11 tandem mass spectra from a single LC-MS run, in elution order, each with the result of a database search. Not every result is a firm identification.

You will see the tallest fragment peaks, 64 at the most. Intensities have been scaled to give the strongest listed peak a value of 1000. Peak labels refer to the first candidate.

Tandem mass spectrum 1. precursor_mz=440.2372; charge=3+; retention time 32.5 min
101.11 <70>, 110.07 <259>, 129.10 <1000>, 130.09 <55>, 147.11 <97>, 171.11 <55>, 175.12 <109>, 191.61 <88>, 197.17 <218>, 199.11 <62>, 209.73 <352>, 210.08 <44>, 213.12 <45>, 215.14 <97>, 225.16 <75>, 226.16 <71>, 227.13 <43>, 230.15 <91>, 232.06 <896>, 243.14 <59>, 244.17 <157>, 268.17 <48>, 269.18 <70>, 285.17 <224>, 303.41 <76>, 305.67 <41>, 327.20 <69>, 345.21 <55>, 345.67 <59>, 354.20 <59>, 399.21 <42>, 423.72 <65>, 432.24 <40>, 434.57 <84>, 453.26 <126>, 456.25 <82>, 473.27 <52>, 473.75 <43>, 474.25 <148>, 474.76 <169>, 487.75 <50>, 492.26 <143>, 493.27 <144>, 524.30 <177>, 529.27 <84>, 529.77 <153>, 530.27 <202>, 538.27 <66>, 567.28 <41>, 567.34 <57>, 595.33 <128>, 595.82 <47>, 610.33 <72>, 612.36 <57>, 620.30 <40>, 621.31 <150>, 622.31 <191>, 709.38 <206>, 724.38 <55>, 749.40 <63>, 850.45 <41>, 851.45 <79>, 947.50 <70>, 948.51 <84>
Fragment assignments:
147.11 → y1
244.17 → y2
345.21 → y3
473.27 → y4
610.33 → y5
305.67 → y5++
724.38 → y6
285.17 → b2
191.61 → b3++
453.26 → b4
227.13 → b4++
524.30 → b5
595.33 → b6
709.38 → b7
423.72 → b8++
487.75 → b9++
538.27 → b10++
129.10 → y1-H2O
130.09 → y1-NH3
226.16 → y2-H2O
327.20 → y3-H2O
456.25 → y4-NH3
529.27 → b10-H2O++
567.34 → a6
434.57 → parent-NH3+++
101.11 → imm(K)
110.07 → imm(H)
Leading candidate: RQPAAANHQTPK
Reliability: 0.99
Precursor error: -0.3 ppm
Bond coverage: 10 of 11

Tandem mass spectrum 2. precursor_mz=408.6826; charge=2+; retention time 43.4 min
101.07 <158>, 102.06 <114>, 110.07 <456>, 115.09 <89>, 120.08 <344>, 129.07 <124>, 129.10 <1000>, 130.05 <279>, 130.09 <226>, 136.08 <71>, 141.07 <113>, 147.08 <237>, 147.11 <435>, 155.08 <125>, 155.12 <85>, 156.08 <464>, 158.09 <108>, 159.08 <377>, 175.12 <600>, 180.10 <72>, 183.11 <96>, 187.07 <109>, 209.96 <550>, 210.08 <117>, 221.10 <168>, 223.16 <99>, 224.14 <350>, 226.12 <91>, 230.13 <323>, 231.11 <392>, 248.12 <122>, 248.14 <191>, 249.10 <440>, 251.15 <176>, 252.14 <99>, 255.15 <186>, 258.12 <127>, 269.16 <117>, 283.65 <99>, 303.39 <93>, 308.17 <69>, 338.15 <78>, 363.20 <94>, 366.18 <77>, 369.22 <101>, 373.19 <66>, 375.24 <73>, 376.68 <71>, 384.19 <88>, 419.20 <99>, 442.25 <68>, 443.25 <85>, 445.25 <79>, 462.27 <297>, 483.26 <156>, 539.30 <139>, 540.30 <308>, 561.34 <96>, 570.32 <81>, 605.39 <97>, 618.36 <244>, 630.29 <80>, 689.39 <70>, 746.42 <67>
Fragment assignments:
156.08 → y1
255.15 → y2
384.19 → y3
483.26 → y4
630.29 → y5
187.07 → b2
366.18 → y3-H2O
159.08 → a2
376.68 → parent-CH4SO++
102.06 → imm(E)
110.07 → imm(H)
Leading candidate: DAM(ox)VEVH
Reliability: 0.85
Precursor error: +2.8 ppm
Bond coverage: 5 of 6

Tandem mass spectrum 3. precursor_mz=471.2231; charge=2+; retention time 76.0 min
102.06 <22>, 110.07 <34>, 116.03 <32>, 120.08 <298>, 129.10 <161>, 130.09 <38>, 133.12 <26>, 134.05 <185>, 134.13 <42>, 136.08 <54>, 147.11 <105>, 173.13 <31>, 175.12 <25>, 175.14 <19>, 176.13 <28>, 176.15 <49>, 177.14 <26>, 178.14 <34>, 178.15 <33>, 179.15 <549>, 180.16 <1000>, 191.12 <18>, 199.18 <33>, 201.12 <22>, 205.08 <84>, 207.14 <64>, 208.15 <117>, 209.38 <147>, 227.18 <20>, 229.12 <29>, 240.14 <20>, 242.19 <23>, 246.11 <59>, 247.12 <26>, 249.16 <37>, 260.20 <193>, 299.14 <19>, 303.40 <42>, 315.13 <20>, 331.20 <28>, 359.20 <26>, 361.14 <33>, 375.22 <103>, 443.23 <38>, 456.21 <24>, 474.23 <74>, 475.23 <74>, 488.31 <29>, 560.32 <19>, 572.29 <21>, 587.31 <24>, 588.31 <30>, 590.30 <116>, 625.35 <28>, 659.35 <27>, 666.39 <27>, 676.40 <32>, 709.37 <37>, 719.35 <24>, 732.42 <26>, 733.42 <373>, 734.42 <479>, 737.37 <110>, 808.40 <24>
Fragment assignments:
134.05 → y1
205.08 → y2
443.23 → b4
590.30 → b5
737.37 → b6
808.40 → b7
116.03 → y1-H2O
572.29 → b5-H2O
719.35 → b6-H2O
709.37 → a6
102.06 → imm(E)
120.08 → imm(F)
Leading candidate: KGQEFFAD
Reliability: 0.70

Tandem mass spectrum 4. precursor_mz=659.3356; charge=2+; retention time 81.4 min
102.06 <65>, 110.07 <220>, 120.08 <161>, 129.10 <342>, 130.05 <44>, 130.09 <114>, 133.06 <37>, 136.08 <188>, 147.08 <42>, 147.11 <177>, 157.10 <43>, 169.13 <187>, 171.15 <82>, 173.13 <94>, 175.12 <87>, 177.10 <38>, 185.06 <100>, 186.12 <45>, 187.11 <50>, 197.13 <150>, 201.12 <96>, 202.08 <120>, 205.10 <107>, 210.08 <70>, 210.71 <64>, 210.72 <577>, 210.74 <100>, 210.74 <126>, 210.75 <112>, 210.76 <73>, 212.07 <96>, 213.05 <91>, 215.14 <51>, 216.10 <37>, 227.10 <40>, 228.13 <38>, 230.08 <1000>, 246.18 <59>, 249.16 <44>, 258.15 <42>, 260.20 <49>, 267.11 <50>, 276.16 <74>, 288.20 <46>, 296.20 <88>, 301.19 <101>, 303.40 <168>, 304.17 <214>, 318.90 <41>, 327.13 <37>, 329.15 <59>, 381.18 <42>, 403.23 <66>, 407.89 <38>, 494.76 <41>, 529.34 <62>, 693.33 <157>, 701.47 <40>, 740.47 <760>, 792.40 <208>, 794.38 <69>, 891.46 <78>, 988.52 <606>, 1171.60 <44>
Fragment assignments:
147.11 → y1
276.16 → y2
693.33 → y6
792.40 → y7
891.46 → y8
988.52 → y9
494.76 → y9++
230.08 → b2
329.15 → b3
129.10 → y1-H2O
130.09 → y1-NH3
258.15 → y2-H2O
212.07 → b2-H2O
213.05 → b2-NH3
202.08 → a2
296.20 → internal VPV
102.06 → imm(E)
Leading candidate: DNVPVVSQAMEK selected as M+1
Reliability: 0.99
Bond coverage: 7 of 11

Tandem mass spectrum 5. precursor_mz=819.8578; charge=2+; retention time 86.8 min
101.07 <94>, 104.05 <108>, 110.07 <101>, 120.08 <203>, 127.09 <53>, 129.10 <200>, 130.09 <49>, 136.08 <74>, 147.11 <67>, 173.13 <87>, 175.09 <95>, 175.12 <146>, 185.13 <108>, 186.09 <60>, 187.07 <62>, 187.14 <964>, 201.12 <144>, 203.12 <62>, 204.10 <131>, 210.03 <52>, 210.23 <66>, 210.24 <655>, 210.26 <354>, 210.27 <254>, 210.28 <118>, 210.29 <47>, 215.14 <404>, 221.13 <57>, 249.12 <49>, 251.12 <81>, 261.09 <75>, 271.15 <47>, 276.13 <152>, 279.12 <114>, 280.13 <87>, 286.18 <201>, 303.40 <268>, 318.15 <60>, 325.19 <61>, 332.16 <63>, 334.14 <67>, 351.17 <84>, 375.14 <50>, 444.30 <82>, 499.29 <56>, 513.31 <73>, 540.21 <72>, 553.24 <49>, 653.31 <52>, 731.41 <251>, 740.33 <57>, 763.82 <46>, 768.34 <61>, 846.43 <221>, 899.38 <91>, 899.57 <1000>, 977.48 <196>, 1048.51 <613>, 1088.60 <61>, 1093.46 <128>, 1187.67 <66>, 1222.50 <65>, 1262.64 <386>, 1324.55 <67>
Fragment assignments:
175.12 → y1
653.31 → y5
768.34 → y6
899.38 → y7
1093.46 → y9
1222.50 → y10
185.13 → b2
104.05 → imm(M)
110.07 → imm(H)
136.08 → imm(Y)
Leading candidate: IAMTEGHMDSYMPR
Reliability: 0.85
Precursor error: +0.6 ppm
Bond coverage: 7 of 13

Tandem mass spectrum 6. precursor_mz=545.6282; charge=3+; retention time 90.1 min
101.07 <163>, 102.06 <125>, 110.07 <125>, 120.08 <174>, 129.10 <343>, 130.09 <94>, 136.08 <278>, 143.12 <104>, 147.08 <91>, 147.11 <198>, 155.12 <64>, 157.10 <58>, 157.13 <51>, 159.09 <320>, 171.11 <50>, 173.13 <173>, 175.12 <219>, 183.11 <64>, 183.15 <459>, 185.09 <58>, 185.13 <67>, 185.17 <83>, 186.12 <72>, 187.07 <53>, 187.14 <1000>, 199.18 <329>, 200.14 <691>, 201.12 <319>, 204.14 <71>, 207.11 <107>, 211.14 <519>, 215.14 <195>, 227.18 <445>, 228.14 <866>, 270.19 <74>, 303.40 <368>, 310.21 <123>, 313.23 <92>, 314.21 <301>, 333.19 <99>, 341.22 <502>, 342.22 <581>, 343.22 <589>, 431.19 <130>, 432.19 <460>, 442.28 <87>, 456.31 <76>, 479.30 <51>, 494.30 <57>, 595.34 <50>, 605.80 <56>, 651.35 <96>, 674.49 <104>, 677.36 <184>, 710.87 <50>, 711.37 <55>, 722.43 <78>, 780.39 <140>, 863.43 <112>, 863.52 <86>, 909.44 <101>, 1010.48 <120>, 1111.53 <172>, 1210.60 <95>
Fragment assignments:
147.11 → y1
204.14 → y2
479.30 → y4
651.35 → y6
780.39 → y7
909.44 → y8
1010.48 → y9
1111.53 → y10
1210.60 → y11
605.80 → y11++
710.87 → y13++
215.14 → b2
129.10 → y1-H2O
130.09 → y1-NH3
186.12 → y2-H2O
333.19 → y3-H2O
187.14 → a2
102.06 → imm(E)
120.08 → imm(F)
711.37 → y13++ isotope
Leading candidate: TLPLVTTEEGDKFGK
Reliability: 0.99
Precursor error: +4.0 ppm
Bond coverage: 10 of 14

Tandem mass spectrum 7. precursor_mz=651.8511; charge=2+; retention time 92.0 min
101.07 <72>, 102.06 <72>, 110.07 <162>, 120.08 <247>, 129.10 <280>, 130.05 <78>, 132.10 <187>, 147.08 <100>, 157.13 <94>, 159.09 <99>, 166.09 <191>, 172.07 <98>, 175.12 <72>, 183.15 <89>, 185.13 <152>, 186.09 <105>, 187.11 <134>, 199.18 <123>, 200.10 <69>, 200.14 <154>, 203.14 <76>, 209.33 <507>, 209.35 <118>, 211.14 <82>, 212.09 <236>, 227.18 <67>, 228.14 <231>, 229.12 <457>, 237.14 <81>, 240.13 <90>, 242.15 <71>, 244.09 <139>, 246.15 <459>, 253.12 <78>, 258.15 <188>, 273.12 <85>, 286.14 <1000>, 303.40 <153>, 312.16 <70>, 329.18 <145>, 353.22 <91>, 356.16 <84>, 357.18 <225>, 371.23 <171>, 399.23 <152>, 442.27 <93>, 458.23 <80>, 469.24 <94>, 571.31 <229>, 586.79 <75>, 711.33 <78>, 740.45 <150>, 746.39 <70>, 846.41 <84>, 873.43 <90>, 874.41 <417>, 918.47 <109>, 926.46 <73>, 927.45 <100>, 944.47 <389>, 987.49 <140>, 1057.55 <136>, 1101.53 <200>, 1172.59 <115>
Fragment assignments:
132.10 → y1
246.15 → y2
172.07 → b2
273.12 → b3
873.43 → b8
944.47 → b9
1057.55 → b10
228.14 → y2-H2O
229.12 → y2-NH3
356.16 → b4-H2O
469.24 → b5-H2O
926.46 → b9-H2O
353.22 → internal LKE-H2O
371.23 → internal LKE
458.23 → internal KEEA
102.06 → imm(E)
Leading candidate: NGTTLKEEAINL
Reliability: 0.99
Precursor error: +3.8 ppm
Bond coverage: 6 of 11

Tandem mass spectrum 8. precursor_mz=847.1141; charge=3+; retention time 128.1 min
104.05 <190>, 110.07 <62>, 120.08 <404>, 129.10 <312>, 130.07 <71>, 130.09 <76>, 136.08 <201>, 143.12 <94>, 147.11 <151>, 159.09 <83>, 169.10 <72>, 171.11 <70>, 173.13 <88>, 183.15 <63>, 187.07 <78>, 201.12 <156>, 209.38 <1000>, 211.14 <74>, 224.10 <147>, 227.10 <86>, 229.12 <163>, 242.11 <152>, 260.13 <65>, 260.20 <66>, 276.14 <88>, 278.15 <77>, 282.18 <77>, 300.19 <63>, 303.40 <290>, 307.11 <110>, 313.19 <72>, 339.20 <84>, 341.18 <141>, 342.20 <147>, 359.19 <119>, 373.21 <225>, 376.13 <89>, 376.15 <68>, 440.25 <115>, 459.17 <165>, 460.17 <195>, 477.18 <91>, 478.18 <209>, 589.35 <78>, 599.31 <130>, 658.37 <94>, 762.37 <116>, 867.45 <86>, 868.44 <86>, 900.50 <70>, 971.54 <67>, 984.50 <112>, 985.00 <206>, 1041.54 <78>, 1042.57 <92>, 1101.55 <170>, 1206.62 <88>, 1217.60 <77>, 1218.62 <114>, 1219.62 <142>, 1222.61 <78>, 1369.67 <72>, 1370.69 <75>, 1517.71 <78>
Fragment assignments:
147.11 → y1
373.21 → y3
599.31 → y5
762.37 → y6
1101.55 → y9
984.50 → y17++
260.13 → b3
359.19 → b4
129.10 → y1-H2O
130.09 → y1-NH3
242.11 → b3-H2O
341.18 → b4-H2O
440.25 → b5-H2O
282.18 → internal IPA
300.19 → internal TVV
339.20 → internal PALG
376.15 → internal YDP
589.35 → internal PALGIH
110.07 → imm(H)
136.08 → imm(Y)
985.00 → y17++ isotope
Leading candidate: GTTVVIPALGIHYDPEIYPEPEK selected as M+1
Reliability: 0.90
Bond coverage: 8 of 22

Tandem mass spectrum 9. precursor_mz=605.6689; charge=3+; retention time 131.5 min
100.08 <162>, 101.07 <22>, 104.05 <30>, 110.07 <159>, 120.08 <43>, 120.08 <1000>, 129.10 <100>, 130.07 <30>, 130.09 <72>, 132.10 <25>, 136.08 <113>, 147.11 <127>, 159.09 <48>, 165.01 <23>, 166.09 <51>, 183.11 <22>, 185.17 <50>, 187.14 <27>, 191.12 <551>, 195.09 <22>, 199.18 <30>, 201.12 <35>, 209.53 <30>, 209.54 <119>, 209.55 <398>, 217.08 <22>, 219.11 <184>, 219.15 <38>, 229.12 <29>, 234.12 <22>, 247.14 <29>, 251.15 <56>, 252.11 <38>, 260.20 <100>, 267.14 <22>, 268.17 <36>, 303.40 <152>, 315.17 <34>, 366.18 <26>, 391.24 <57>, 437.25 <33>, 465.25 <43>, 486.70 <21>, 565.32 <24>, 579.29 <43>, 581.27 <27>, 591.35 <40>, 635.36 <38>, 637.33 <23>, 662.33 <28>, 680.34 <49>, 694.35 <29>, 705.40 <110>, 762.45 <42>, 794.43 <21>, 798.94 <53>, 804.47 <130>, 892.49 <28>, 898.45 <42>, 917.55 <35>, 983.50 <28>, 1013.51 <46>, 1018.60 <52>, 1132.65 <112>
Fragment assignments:
147.11 → y1
260.20 → y2
391.24 → y3
591.35 → y5
705.40 → y6
804.47 → y7
917.55 → y8
1018.60 → y9
1132.65 → y10
635.36 → y11++
798.94 → y14++
219.11 → b2
898.45 → b8
129.10 → y1-H2O
130.09 → y1-NH3
191.12 → a2
183.11 → internal SL-H2O
201.12 → internal SL
219.15 → internal FV-CO
229.12 → internal DI
247.14 → internal FV
251.15 → internal IH
252.11 → internal HN
315.17 → internal NSL
366.18 → internal DIH
465.25 → internal VDIH
104.05 → imm(M)
110.07 → imm(H)
120.08 → imm(F)
Leading candidate: AFVDIHNTLVNSLMIK
Reliability: 0.99
Precursor error: +4.9 ppm
Bond coverage: 11 of 15

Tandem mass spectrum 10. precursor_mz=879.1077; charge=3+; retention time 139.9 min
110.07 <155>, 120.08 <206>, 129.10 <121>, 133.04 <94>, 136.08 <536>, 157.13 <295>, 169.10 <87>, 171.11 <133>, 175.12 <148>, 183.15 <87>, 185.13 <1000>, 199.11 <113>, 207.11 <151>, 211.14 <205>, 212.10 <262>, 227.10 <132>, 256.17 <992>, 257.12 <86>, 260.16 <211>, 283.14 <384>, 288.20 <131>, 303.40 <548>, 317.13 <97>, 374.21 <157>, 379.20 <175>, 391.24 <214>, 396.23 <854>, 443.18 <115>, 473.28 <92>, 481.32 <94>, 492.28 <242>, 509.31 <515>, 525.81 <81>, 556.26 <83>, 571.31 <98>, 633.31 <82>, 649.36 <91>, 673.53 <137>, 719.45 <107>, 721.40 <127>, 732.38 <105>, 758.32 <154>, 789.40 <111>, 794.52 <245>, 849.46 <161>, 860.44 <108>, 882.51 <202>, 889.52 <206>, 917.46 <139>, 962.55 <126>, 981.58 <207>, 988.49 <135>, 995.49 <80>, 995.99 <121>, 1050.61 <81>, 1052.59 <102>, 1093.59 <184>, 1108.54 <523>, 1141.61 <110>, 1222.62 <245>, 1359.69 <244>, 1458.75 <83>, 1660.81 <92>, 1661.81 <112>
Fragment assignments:
175.12 → y1
721.40 → y6
849.46 → y7
962.55 → y8
1093.59 → y9
1222.62 → y10
1359.69 → y11
1458.75 → y12
1660.81 → y14
995.49 → y17++
1108.54 → y19++
185.13 → b2
256.17 → b3
157.13 → a2
443.18 → internal PESE
556.26 → internal PESEL
110.07 → imm(H)
120.08 → imm(F)
136.08 → imm(Y)
995.99 → y17++ isotope
1661.81 → y14 isotope
Leading candidate: LAAYPESELSDVHEMLQNTFLAR selected as M+1
Reliability: 0.99
Bond coverage: 13 of 22

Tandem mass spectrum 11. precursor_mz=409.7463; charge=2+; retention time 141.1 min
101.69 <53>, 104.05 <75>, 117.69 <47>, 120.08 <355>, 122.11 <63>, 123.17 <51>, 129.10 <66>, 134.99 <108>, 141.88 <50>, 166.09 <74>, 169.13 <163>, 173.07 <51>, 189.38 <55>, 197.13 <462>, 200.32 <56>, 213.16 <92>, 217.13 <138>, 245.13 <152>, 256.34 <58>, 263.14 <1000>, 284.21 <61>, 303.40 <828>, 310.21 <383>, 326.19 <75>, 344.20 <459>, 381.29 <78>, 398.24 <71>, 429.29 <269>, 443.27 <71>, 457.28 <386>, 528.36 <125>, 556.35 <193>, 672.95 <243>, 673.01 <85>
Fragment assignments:
166.09 → y1
263.14 → y2
245.13 → b2
344.20 → b3
457.28 → b4
556.35 → b5
326.19 → b3-H2O
217.13 → a2
429.29 → a4
528.36 → a5
169.13 → internal PV-CO
197.13 → internal PV
213.16 → internal VI
310.21 → internal PVI
120.08 → imm(F)
Leading candidate: FPVIVPF
Reliability: 0.98
Precursor error: +5.2 ppm
Bond coverage: 5 of 6

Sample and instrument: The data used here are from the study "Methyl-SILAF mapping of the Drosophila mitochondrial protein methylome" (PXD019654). The material is from Drosophila melanogaster. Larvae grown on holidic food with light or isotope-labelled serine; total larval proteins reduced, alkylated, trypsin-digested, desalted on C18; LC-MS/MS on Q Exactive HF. The sample was digested using trypsin. Fragmented by HCD.